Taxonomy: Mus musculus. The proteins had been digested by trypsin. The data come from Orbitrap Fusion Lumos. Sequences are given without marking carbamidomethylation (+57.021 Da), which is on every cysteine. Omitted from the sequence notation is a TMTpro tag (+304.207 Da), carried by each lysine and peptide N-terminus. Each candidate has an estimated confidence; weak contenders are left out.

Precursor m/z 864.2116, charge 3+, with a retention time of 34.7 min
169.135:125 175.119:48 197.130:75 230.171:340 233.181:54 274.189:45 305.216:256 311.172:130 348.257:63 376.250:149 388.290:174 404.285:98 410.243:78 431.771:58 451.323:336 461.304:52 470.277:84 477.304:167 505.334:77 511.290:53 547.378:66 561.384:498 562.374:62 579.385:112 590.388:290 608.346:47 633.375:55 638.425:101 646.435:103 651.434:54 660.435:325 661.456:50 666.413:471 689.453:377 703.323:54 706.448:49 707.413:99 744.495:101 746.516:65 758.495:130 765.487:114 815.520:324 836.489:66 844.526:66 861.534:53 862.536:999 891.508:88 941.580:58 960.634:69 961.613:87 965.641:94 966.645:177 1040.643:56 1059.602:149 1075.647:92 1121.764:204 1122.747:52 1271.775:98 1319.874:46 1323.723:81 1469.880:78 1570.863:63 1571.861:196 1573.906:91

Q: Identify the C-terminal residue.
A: It is lysine (K).

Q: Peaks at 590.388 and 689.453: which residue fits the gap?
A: The gap amounts to 99.065; the matching residue is valine (V) at residue mass 99.068.

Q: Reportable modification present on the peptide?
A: Negative.

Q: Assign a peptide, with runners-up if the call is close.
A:
#1 ATLVKPTPVNVPVSQK, 99%

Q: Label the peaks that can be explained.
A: 862.536 -> y5, 561.384 -> b5 2+, 666.413 -> y3, 689.453 -> b4, 451.323 -> y1, 660.435 -> b7 2+, 815.520 -> b10 2+, 590.388 -> b3, 305.216 -> whole tag, 1121.764 -> b5, 477.304 -> b2, 376.250 -> b1, 758.495 -> b9 2+, 311.172 -> int. PVN, 169.135 -> int. PV-CO, 765.487 -> y4, 579.385 -> y2, 1271.775 -> y9, 1075.647 -> y7, 961.613 -> y6, 1469.880 -> y11, 410.243 -> int. PVNV, 197.130 -> int. PV, 844.526 -> y5-H2O, 746.516 -> int. TLVK, 348.257 -> a1, 431.771 -> y5 2+, 651.434 -> b7-H2O 2+, 608.346 -> int. PTPVNV, 1319.874 -> b7

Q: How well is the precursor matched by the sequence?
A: The computed m/z is 864.2086; the error is therefore +3.5 ppm.

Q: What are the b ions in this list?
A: b1, b2, b3, b4, b5, b7, b9 and b10.

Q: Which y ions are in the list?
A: y1, y2, y3, y4, y5, y6, y7, y9 and y11.

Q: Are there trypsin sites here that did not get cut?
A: None were missed.